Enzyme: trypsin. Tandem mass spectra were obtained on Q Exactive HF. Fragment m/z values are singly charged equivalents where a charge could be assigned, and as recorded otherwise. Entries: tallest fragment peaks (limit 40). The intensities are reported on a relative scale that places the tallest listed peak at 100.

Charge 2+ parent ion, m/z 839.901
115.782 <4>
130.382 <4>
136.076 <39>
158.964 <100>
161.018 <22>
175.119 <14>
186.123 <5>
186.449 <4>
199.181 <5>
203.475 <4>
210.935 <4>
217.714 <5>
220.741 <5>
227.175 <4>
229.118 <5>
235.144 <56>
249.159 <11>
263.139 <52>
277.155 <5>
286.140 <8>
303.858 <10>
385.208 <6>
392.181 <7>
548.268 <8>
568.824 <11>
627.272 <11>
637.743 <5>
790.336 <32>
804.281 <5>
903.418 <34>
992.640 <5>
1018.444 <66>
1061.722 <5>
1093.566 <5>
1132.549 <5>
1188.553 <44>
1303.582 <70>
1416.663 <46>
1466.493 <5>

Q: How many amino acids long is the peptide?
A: Residue count: 14.

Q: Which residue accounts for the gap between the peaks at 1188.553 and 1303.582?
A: The two peaks differ by 115.029; this matches aspartate (D), residue mass 115.027.

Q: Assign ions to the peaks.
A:
1303.582 y11
1018.444 y8
235.144 a2
263.139 b2
1416.663 y12
1188.553 y10
136.076 Imm-Y
903.418 y7
790.336 y6
175.119 y1
627.272 y5
249.159 int YI-CO
286.140 int IDG
548.268 b5
392.181 int YID
277.155 int YI
229.118 int ID

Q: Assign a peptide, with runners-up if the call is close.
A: VYIDGIDIYSYSDR
How sure: firm

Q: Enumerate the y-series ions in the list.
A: y1, y5, y6, y7, y8, y10, y11 and y12.

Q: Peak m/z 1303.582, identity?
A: The ion observed at m/z 1303.582 is y11. It represents the last 11 residues (DGIDIYSYSDR), charge 1+.